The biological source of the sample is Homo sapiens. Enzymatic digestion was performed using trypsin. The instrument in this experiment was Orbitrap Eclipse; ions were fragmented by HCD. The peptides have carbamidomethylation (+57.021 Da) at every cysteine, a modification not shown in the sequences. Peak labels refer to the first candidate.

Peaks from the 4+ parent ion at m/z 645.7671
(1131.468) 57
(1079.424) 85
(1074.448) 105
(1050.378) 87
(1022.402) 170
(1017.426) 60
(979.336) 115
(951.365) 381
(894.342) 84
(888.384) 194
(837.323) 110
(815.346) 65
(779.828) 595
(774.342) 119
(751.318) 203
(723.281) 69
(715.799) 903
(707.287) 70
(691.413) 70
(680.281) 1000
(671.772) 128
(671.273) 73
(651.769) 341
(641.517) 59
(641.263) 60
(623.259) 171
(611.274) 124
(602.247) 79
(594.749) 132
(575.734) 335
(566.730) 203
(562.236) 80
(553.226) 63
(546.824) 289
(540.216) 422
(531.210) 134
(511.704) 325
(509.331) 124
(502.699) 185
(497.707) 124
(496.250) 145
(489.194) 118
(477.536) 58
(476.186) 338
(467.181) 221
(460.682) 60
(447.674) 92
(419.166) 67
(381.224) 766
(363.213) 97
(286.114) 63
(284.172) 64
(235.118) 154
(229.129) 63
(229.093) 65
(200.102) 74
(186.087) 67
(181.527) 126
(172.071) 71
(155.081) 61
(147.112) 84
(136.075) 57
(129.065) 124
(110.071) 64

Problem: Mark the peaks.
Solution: {"y1": 147.112, "y2": 284.172, "y3": 381.224, "y4": 496.250, "y5": 611.274, "y6": 774.342, "y7": 888.384, "y8": 1017.426, "y9": 1074.448, "y10": 1131.468, "y11 2+": 594.749, "y12 2+": 623.259, "y13 2+": 651.769, "y14 2+": 680.281, "y15 2+": 715.799, "y15 3+": 477.536, "y16 2+": 751.318, "y17 2+": 779.828, "y18 2+": 815.346, "b9": 723.281, "b11": 837.323, "b11 2+": 419.166, "b12": 894.342, "b12 2+": 447.674, "b13": 951.365, "b13 2+": 476.186, "b14": 1022.402, "b14 2+": 511.704, "b15": 1079.424, "b15 2+": 540.216, "b16 2+": 575.734, "y3-H2O": 363.213, "y14-H2O 2+": 671.273, "y14-NH3 2+": 671.772, "y15-NH3 2+": 707.287, "b13-H2O 2+": 467.181, "b14-H2O 2+": 502.699, "b15-H2O 2+": 531.210, "b16-H2O 2+": 566.730, "b17-H2O 2+": 602.247, "p-H2O 4+": 641.263, "int. GA": 129.065, "int. GGG": 172.071, "int. GGA": 186.087, "int. AGA": 200.102, "int. GGGG": 229.093, "int. PH": 235.118, "imm. H": 110.071, "imm. Y": 136.075, "p-H2O 4+ iso1": 641.517}

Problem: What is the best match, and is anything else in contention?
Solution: GDQHGGGGGGGGGAGAAGGGGGGENYDDPHK
Reliability: 0.99